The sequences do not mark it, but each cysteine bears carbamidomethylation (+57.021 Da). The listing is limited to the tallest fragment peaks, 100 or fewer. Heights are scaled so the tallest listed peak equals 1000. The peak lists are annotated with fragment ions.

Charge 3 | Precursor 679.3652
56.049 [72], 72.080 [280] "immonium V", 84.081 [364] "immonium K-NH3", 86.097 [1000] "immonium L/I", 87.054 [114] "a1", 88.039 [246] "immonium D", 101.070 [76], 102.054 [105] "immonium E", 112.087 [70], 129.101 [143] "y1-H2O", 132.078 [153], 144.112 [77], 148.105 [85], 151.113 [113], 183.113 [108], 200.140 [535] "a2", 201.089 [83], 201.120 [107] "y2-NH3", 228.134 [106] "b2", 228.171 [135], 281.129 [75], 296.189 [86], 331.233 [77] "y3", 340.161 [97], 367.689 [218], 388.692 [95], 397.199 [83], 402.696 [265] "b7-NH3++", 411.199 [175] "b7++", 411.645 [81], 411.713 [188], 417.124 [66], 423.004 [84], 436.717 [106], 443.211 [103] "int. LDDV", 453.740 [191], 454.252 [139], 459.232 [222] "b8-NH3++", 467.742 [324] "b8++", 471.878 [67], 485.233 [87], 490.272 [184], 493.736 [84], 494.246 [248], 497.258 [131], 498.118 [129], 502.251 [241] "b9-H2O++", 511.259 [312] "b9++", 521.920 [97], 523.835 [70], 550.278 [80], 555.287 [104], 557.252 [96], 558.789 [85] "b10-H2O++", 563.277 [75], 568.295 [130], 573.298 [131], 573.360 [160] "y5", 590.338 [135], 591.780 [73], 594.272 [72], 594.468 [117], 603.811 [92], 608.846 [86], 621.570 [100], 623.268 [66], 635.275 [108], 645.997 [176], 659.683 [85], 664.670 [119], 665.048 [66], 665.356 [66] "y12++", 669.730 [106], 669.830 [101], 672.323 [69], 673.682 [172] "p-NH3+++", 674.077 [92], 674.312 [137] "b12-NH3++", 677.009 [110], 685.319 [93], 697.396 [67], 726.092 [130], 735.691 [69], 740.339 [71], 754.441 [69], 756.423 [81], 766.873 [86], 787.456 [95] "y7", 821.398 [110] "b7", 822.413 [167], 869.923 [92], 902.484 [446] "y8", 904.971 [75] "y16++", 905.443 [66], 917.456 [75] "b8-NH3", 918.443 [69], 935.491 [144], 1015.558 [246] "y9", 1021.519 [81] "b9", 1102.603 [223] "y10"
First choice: NIK[Carbamyl]HNGNISLDDVIEIAK (85%); or another sequence or form (15%)
Elemental formula: C87H146N26O30; Monoisotopic mass: 2035.0698 Da; Error: +1.9 ppm; Share of listed intensity explained: 48%; Bond coverage: 9 of 17; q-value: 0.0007; Protein: 60S ribosomal protein L12 (L484_007651, W9R6G5); Residues: 98-115; Precursor neutral mass: 2035.074 Da; Order not fixed by the main ion series: N1-I2, K3-G6, D12-V13, I14-E15, I16-K18

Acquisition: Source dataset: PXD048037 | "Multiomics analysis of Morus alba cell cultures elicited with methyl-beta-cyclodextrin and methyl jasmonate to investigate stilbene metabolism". The sample is from Morus alba. Conditions of this sample: material: suspension culture cells; extract: total protein, phenol extraction, tryptic digest. Digested with trypsin. Tandem mass spectra were obtained on 6550 iFunnel Q-TOF LC/MS by means of CID fragmentation.